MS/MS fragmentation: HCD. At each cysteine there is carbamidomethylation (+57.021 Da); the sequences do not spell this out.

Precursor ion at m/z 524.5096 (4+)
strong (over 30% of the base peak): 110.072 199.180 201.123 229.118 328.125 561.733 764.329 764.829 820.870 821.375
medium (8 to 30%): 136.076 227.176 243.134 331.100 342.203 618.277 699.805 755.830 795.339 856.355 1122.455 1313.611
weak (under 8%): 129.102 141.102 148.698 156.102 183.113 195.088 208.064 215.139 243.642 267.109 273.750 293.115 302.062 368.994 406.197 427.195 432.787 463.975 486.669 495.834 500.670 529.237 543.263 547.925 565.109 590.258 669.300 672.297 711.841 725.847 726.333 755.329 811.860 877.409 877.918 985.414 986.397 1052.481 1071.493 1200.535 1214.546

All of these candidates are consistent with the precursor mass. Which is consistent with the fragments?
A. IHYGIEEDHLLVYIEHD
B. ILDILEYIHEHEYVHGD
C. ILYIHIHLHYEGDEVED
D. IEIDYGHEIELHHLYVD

Answer: B
The counts of b and y ions that match are 0 for A, 14 for B, 1 for C and 1 for D.

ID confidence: high
Ion assignments:
110.072	imm. H
136.076	imm. Y
195.088	internal HG
199.180	a2
201.123	internal LD-CO
215.139	internal LE-CO
227.176	b2
229.118	internal LD
243.134	internal LE
267.109	internal HE
293.115	internal EY
328.125	y3
342.203	b3
406.197	internal LEY
427.195	y4
529.237	internal HEYV
561.733	y9++
590.258	y5
618.277	y10++
699.805	y11++
755.329	y12-H2O++
764.329	y12++
764.829	y12++ iso1
811.860	y13-H2O++
820.870	y13++
821.375	y13++ iso1
856.355	y7
877.409	y14++
877.918	y14++ iso1
985.414	y8
1122.455	y9